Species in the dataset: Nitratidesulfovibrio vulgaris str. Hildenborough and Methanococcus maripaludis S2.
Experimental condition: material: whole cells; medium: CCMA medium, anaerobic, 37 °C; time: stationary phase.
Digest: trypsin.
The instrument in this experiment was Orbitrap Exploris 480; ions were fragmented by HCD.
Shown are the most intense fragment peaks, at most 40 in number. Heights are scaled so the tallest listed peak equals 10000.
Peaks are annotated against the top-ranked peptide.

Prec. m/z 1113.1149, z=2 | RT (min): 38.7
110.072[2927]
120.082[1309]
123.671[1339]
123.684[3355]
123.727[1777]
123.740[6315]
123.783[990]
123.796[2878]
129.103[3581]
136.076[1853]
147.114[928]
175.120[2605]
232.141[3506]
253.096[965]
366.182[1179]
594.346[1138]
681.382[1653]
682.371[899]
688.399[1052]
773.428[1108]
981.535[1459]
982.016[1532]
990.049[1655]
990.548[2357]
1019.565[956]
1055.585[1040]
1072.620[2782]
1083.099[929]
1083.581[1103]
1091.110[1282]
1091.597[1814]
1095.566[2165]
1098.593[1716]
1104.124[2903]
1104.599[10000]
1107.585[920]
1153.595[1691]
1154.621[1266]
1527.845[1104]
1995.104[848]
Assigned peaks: immonium H = 110.072; immonium F = 120.082; y1 = 175.120; y2 = 232.141; b5 = 594.346; b6 = 681.382; y6 = 688.399; y17-NH3++ = 981.535; y17++ = 990.049; y17++ M+1 = 990.548; y9-NH3 = 1055.585; y9 = 1072.620; precursor-H2O++ = 1104.124; precursor-NH3++ = 1104.599; b10 = 1153.595; y13-NH3 = 1527.845
Matches:
* VFPLHSPFIDRVELITEGR (confidence 90%)
Elemental formula: C103H161N27O28
Precursor mass error: +6.7 ppm
Bonds covered: 7 of 18
From protein: Large ribosomal subunit protein bL19 (rplS, Q72DU4)